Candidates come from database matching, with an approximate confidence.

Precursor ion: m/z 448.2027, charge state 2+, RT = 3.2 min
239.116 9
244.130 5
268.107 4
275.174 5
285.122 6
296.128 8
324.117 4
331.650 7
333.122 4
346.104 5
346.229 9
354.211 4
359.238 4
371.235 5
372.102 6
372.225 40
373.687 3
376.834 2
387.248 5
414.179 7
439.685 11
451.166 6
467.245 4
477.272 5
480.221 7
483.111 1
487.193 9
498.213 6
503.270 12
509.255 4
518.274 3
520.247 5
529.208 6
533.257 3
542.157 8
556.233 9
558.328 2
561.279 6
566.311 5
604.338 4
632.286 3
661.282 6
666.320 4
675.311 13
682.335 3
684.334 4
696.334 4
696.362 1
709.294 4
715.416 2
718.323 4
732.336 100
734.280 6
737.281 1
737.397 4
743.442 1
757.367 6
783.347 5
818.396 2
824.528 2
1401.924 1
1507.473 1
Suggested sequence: YGGDMPGAK
Confidence: very high, 99%
PTMs: none
Chemical formula: C38H58N10O13S
Theoretical neutral mass: 894.3906 Da
Matched intensity: 42%
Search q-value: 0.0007
Protein: Fructose-bisphosphate aldolase (Cthe_0349, A3DCA8)
Location: 227-235
Protein's organism: Acetivibrio thermocellus
Precursor neutral mass: 894.391 Da
Stretches of unproven order: G3-D4, G7-K9
Peak assignments:
m/z 275.174: y3
m/z 354.211: y4-H2O
m/z 372.225: y4
m/z 439.685: precursor-NH3^2+
m/z 503.270: y5
m/z 675.311: y7
m/z 732.336: y8

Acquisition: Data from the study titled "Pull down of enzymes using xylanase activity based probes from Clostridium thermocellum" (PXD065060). The sample was prepared from Acetivibrio thermocellus DSM 2360. Conditions of this sample: strain: DSM 2360; material: secretome; medium: MTC medium with cellobiose. Proteins were digested with trypsin. The experiment used timsTOF HT as its mass spectrometer.